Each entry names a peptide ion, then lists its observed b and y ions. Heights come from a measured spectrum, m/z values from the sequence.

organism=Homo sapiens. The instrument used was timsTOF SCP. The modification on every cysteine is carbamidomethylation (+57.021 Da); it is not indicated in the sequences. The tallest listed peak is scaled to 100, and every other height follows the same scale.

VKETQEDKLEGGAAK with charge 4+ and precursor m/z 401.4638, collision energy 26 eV
218.1499(49) y2+
228.1707(51) b2+
346.2085(61) y4+
357.2133(15) b3+
358.1847(41) b6++
387.2294(25) y8++
403.2299(53) y5+
444.7429(100) y9++
458.2609(24) b4+
509.2642(55) y10++
532.2726(12) y6+
586.3195(30) b5+
623.8173(54) y12++
645.3566(55) y7+
688.3386(88) y13++
888.4785(12) y9+

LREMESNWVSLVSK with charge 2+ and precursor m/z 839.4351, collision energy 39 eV
333.2133(9) y3+
533.3293(93) y5+
659.3181(100) b5+
860.3931(9) b7+
1046.4724(27) b8+
1145.5408(75) b9+
1148.5946(50) y10+
1232.5729(21) b10+
1444.7253(30) b12+

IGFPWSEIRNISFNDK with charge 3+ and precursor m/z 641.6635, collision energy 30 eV
318.1812(27) b3+
415.2340(33) b4+
497.2592(37) y8++
523.2511(22) y4+
600.8116(45) b10++
610.2831(26) y5+
661.8386(29) y11++
723.3672(25) y6+
754.8782(38) y12++
803.4046(100) y13++
876.9388(26) y14++
905.4496(42) y15++

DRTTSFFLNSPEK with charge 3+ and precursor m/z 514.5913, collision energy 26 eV
373.2082(82) y3+
428.2034(44) b7++
460.2402(68) y4+
474.2307(46) b4+
561.2627(38) b5+
574.2831(100) y5+
687.3672(66) y6+
708.3311(94) b6+
834.4356(11) y7+
855.3995(23) b7+
968.4836(22) b8+

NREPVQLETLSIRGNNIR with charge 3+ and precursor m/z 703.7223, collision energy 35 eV
271.1513(25) b2+
362.6905(100) b6++
400.1939(50) b3+
419.2325(50) b7++
521.8094(42) y9++
534.2776(67) b9++
572.3333(57) y10++
573.3104(49) y5+
724.3737(24) b6+
757.4259(67) y13++
806.9601(80) y14++
837.4577(34) b7+
855.4865(31) y15++
920.0078(64) y16++
966.5003(45) b8+
968.0240(28) b17++
1067.5480(12) b9+

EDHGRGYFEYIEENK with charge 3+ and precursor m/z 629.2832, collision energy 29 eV
390.1983(46) y3+
408.1752(75) b7++
439.1572(43) b4+
481.7094(100) b8++
519.2409(89) y4+
536.2533(87) y8++
546.2307(76) b9++
595.2583(22) b5+
627.7623(99) b10++
632.3250(68) y5+
684.3044(66) b11++
748.8257(76) b12++
752.8570(70) y12++
795.3883(21) y6+
813.3470(67) b13++
878.8999(50) y14++
924.4309(69) y7+
962.4115(25) b8+
1091.4541(37) b9+

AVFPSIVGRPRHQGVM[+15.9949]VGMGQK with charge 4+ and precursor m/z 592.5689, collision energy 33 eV
275.1714(66) y2+
318.1812(67) b3+
332.1928(35) y3+
463.2333(44) y4+
520.2548(100) y5+
615.3501(52) b6+
619.3232(44) y6+
659.3806(80) b12++
751.9206(72) b14++
766.3586(48) y7+
798.9141(69) y14++
933.5011(73) y17++
953.0175(74) b18++
977.0171(45) y18++
1018.5377(88) b19++
1050.5071(52) y10+

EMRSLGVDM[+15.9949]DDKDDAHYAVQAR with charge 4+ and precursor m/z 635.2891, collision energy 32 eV
458.2434(100) y8++
473.2831(73) y4+
515.7569(94) y9++
544.3202(75) y5+
617.3076(48) b5+
674.3290(56) b6+
694.8313(86) y12++
707.3835(62) y6+
773.3975(58) b7+
812.3349(71) b14++
888.4244(58) b8+
1061.4789(30) y19++

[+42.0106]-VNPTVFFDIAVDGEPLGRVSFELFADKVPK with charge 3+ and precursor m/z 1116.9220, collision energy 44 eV
353.1819(62) b3+
454.2296(70) b4+
553.2980(88) b5+
586.3559(64) y5+
700.3665(82) b6+
796.9434(100) y14++
804.4614(54) y7+
847.4349(55) b7+
902.0118(68) y16++
917.5455(55) y8+
995.0438(74) y18++
1035.0387(47) b19++
1137.6101(83) y21++
1325.1998(89) y24++
1398.7340(76) y25++
1448.2682(82) y26++

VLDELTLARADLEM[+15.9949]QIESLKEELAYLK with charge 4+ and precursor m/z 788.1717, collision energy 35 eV
213.1598(26) b2+
328.1867(56) b3+
457.2293(79) b4+
497.2844(100) y8++
506.2953(48) b9++
570.3134(28) b5+
597.3425(54) y10++
607.3813(57) y5+
993.5615(29) y8+
1322.7202(34) y11+

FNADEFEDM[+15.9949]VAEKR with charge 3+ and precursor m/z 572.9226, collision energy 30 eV
262.1186(39) b2+
303.2139(45) y2+
333.1557(31) b3+
432.2565(35) y3+
432.7158(46) y7++
448.1827(30) b4+
503.2936(38) y4+
570.7713(100) y9++
577.2253(32) b5+
602.3621(21) y5+
635.2926(32) y10++
692.8061(33) y11++
724.2937(18) b6+
728.3246(22) y12++
749.3975(15) y6+
785.3461(41) y13++
864.4244(40) y7+
993.4670(7) y8+

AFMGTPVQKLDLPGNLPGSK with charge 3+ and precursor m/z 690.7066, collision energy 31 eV
350.1533(43) b3+
385.2138(75) y8++
388.2191(42) y4+
407.1747(47) b4+
501.3031(42) y5+
508.2224(38) b5+
594.8077(31) b11++
619.8588(48) y12++
672.3675(14) y7+
769.4203(59) y8+
781.9487(62) y15++
832.4022(64) b8+
832.4725(64) y16++
860.9832(65) y17++
882.5043(24) y9+
926.5035(100) y18++
997.5313(5) y10+
1073.5812(30) b10+
1110.6154(15) y11+
1301.6923(39) b12+
1455.7665(5) b14+